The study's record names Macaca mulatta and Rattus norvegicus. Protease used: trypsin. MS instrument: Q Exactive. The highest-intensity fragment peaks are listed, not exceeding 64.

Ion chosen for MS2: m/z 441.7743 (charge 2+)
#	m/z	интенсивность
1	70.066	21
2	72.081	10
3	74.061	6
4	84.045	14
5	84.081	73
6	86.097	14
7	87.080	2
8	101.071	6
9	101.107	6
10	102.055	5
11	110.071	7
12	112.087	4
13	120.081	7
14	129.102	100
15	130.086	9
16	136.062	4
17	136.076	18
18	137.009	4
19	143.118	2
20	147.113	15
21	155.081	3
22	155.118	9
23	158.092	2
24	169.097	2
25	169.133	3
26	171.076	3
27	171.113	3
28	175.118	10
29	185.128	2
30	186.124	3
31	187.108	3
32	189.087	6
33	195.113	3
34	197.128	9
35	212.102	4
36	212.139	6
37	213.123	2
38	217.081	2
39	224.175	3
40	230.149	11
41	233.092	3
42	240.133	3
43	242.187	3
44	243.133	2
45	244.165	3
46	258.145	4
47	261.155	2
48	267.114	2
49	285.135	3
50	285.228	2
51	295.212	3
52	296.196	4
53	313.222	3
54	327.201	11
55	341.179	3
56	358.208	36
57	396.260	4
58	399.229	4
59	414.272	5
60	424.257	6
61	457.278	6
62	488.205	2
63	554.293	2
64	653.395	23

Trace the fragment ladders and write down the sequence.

For the precursor at m/z 441.7743 in charge state 2+, the neutral mass is 881.534 Da.

Stepping through the y ions from the C-terminus, beginning from water plus a proton (19.018):
y1 147.113: +128.095 = K
y2 261.155: +114.042 = N
y3 358.208: +97.053 = P
y4 457.278: +99.070 = V
y6 653.395: +196.117 = maybe P + V; order not shown
From the last y ion to the intact peptide (MH+): 229.15 = maybe K + T; order not shown

We read the b series from the N-terminus, starting from a proton (1.007):
b2 230.149: +229.142 = maybe K + T; order not shown
b3 327.201: +97.052 = P

Given the precursor mass, the b ion at 327.201 and the y ion at 457.278 break bonds that are 99.07 apart: V

What the steps support is [229.142 Da]PVVPNK; they leave the rest open.

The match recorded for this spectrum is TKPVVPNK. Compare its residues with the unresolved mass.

TK accounts for the 229.142 gap (calc. 229.143).
Calculated mass 881.533 Da; observed 881.534 Da.

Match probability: 99%
Peak identities: 70.066 -> imm(P), 72.081 -> imm(V), 74.061 -> a1, 84.081 -> imm(K-NH3), 101.107 -> imm(K), 129.102 -> y1-H2O, 130.086 -> y1-NH3, 147.113 -> y1, 212.139 -> b2-H2O, 213.123 -> b2-NH3, 230.149 -> b2, 261.155 -> y2, 296.196 -> PVV internal, 327.201 -> b3, 341.179 -> y3-NH3, 358.208 -> y3, 457.278 -> y4, 653.395 -> y6